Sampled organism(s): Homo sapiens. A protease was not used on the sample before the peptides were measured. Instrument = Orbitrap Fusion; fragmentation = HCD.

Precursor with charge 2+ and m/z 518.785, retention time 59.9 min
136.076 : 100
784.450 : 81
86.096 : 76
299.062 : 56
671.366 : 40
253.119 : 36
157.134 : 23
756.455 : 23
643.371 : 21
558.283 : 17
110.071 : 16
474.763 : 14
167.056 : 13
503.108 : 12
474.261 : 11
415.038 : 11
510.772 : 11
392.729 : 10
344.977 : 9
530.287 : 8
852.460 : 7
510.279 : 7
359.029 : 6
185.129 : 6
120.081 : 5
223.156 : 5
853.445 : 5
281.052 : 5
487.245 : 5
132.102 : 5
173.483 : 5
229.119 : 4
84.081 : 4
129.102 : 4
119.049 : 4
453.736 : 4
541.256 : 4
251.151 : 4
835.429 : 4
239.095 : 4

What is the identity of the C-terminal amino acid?
That is alanine (A).

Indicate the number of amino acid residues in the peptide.
The peptide is 9 residues long.

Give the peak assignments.
y2 +YA (253.12) | b4 (487.25) | b5 +A (558.28) | b6 +L (671.37) | b7 +L (784.45) | b7++ (392.73) | b8++ +Y (474.26) | b5-NH3 (541.26) | a5 (530.29) | a6 (643.37) | a7 (756.46) | int AL-CO (157.13) | int AL (185.13) | imm(L/I) (86.10) | imm(Y) (136.08)

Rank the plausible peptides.
RMQAALLYA (0.99)

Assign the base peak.
The ion at m/z 136.076 is imm(Y), corresponding to the immonium ion of tyrosine.

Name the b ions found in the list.
b4, b5, b6, b7 and b8.

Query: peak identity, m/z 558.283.
m/z 558.283 is assigned as b5, that is, the first 5 residues (RMQAA), charge 1+.

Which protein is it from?
Sestrin-2 (SESN2, P58004), residues 463 to 471.